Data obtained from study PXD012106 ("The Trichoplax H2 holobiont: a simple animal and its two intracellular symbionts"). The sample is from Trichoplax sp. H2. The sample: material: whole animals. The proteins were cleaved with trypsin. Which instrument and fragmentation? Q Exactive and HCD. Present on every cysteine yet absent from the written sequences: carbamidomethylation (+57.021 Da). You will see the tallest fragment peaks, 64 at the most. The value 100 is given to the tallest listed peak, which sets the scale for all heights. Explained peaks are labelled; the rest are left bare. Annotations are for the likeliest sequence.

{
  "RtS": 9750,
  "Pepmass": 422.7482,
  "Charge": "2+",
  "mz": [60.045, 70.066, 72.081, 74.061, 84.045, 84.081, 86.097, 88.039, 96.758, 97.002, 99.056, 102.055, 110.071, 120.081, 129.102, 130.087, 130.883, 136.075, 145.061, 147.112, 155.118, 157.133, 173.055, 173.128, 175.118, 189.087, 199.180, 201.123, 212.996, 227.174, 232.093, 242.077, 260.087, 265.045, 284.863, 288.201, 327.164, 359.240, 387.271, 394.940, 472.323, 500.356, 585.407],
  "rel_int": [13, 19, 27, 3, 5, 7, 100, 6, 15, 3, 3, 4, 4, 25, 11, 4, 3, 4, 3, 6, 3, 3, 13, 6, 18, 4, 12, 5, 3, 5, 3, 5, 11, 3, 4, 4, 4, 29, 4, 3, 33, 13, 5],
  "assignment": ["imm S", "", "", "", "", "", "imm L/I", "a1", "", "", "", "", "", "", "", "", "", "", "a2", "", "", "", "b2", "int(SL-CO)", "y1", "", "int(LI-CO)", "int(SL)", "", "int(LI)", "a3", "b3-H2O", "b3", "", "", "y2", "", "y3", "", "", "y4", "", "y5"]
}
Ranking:
  DGSLIALR [confident]
Modifications: none; Calculated mass: 843.4814 Da; Explained intensity: 59%; Backbone bonds with an ion: 6 of 7; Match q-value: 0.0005; Protein: 26S proteasome non-ATPase regulatory subunit 6 (TRIADDRAFT_18564, B3RI98); Protein positions: 115-122; Neutral mass: 843.482 Da; Order not shown by the fragments: D1-G2